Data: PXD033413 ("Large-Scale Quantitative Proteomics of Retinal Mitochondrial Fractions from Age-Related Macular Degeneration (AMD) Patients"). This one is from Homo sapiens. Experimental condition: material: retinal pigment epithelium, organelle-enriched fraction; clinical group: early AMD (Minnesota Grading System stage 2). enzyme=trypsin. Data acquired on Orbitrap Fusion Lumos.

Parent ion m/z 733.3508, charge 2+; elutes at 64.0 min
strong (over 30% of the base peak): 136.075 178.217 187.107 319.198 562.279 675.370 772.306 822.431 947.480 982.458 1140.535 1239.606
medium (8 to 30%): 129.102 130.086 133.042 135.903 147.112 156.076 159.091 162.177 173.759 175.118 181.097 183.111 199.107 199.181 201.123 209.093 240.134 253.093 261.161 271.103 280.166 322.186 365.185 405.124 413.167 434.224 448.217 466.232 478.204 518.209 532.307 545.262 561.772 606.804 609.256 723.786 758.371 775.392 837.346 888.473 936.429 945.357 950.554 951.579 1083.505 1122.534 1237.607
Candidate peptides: no peptide assigned